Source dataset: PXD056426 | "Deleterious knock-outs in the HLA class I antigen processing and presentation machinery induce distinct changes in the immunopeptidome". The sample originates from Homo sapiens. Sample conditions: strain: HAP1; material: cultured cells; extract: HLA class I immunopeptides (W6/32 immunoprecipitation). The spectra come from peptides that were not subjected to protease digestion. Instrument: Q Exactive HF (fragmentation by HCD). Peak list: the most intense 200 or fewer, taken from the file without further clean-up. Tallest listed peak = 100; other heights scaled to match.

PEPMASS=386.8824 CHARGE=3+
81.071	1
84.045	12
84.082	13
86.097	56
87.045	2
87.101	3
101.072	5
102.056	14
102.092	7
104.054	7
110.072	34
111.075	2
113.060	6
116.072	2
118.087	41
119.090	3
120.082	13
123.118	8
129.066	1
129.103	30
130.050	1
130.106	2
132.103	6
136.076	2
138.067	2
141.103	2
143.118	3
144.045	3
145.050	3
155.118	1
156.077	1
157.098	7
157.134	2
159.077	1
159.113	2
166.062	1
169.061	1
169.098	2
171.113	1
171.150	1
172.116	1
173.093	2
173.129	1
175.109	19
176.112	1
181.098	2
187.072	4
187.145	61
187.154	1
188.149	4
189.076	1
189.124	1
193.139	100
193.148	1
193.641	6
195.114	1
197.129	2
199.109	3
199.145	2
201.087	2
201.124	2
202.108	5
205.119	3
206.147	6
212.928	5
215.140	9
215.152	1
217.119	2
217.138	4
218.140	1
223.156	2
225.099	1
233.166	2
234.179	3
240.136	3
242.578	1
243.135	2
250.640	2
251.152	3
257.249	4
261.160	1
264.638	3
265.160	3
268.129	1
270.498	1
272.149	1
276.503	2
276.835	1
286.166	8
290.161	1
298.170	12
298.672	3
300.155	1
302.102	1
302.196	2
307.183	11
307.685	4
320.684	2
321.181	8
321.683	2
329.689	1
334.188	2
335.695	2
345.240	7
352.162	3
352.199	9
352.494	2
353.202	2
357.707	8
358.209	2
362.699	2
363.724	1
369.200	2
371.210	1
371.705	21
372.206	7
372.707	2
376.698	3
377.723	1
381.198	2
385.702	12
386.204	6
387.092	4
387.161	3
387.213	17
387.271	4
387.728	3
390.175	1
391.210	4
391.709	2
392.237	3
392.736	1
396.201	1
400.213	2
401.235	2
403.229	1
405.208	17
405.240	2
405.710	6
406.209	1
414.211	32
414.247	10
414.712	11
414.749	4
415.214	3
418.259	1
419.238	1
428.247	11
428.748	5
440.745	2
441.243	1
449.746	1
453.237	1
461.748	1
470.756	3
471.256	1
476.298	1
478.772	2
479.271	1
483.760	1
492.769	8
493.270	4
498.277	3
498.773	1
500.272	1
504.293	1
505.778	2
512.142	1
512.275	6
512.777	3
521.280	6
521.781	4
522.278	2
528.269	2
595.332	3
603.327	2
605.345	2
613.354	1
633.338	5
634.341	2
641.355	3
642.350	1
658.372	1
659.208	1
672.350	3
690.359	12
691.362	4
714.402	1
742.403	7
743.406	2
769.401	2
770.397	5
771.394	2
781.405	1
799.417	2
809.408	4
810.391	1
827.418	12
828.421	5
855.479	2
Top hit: TLHSRFLEGV
ID confidence: very high
Elemental formula: C52H83N15O15
Theoretical neutral mass: 1157.6193 Da
Bonds covered: 8 of 9
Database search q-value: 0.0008
Measured neutral mass: 1157.625 Da
Residues the ladder does not order: S4-R5
Labelled peaks:
ion	m/z
y1	118.09
y2	175.11
y9^3	353.20
b2	215.14
b3	352.20
b5	595.33
b5^2	298.17
b6	742.40
b6^2	371.71
b7^2	428.25
b8^2	492.77
b9^2	521.28
y2-18	157.10
b2-18	197.13
b3-18	334.19
b6-18^2	362.70
b7-18^2	419.24
b8-18^2	483.76
b9-18^2	512.28
a2	187.15
internal LEG	300.16
internal HSR	381.20
internal SRF	391.21
internal SRFL	504.29
internal HSRF	528.27
imm E-18	84.05
imm L/I	86.10
imm E	102.06
imm H	110.07
imm F	120.08
imm L/I iso1	87.10
imm H iso1	111.08
y1 iso1	119.09
y2 iso1	176.11
a2 iso1	188.15
b5^2 iso1	298.67
b6^2 iso1	372.21
b6^2 iso2	372.71
b7^2 iso1	428.75
b8^2 iso1	493.27
b9-18^2 iso1	512.78
b9^2 iso1	521.78
b9^2 iso2	522.28
b6 iso1	743.41